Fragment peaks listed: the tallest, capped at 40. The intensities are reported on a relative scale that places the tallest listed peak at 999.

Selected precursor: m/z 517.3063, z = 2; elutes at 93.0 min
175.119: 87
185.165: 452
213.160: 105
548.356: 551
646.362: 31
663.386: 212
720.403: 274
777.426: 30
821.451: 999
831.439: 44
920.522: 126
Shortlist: {"IVTGN(+0.98)FILR": "99%"}
PTMs: deamidation on N5
Elemental formula: C48H80N12O13
Calculated monoisotopic mass: 1032.5968 Da
Share of listed intensity explained: 97%
Backbone bonds with an ion: 6 of 8
Precursor neutral mass: 1032.598 Da
Labelled peaks:
m/z 821.45: y(7)+
m/z 548.36: y(4)+
m/z 185.17: a(2)+
m/z 720.40: y(6)+
m/z 663.39: y(5)+
m/z 920.52: y(8)+
m/z 213.16: b(2)+
m/z 175.12: y(1)+
m/z 646.36: y(5)-NH3+

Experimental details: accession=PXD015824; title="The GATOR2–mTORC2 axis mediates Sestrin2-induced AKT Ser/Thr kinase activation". The sample was obtained from Homo sapiens. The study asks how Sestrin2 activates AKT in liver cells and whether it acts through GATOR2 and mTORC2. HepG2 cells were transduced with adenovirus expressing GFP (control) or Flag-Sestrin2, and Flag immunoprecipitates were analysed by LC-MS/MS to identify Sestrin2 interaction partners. Experimental condition: strain: HepG2; material: cell lysate; extract: anti-Flag pull-down; time: 24 h after adenovirus. Proteins were proteolysed with trypsin. Instrument = Orbitrap Fusion; fragmentation = HCD.